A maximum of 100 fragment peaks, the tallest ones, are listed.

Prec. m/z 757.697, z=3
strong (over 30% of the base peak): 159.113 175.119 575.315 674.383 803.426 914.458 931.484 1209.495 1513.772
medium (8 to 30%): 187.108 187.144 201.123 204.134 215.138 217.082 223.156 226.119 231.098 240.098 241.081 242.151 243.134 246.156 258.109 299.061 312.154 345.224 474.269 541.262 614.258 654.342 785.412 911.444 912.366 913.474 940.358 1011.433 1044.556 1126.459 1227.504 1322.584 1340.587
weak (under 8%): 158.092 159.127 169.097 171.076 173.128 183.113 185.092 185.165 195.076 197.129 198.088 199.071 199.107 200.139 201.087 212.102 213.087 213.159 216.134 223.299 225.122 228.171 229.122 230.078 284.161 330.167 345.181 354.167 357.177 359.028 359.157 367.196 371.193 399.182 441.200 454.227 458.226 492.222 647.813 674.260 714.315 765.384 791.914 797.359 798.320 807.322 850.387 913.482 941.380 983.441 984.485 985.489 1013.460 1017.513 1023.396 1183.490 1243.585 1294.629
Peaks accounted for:
y1 175.119
y2 246.156
y3 345.224
y4 474.269
y5 575.315
y6 674.383
y7 803.426
y8 931.484
y9 1044.556
b2 187.108
b7 798.320
b8 912.366
b9 1011.433
b10 1126.459
b11 1227.504
b11++ 614.258
b12 1340.587
b18++ 1013.460
y1-NH3 158.092
y4-NH3++ 229.122
y7-H2O 785.412
y8-H2O 913.474
y8-NH3 914.458
b2-H2O 169.097
b4-H2O 399.182
b11-H2O 1209.495
b12-H2O 1322.584
a2 159.113
a9 983.441
int. VT-CO 173.128
int. VT-H2O 183.113
int. TL-CO 187.144
int. TL-H2O 197.129
int. DT-H2O 199.071
int. VT 201.123
int. ET-H2O 213.087
int. TL 215.138
int. DT 217.082
int. DN 230.078
int. ET 231.098
int. QE-H2O 240.098
int. LQ 242.151
int. QE 258.109
int. VET-H2O 312.154
int. VET 330.167
int. QEV 357.177
int. LQE 371.193
int. DTLQ 458.226
Best match: SVETEHDNVDTLQEVTEVAR
Estimated probability: 99%
Alternative assignments: n/a
Modifications: none; Bonds covered: 14 of 19; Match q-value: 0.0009; Precursor neutral mass: 2270.069 Da; Order not fixed by the main ion series: S1-V2, E3-D7

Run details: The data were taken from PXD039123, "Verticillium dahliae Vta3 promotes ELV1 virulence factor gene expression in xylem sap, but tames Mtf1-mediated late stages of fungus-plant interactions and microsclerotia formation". Organism of origin: Verticillium dahliae JR2. Conditions of this sample: strain: JR2; material: mycelium; medium: potato dextrose medium; time: 5 days growth; extract: GFP-Trap pull-down eluate. Peptides were produced with trypsin as the protease. The mass spectrometer used for acquisition was Q Exactive HF. Note that fragments of known charge are reported as if singly charged.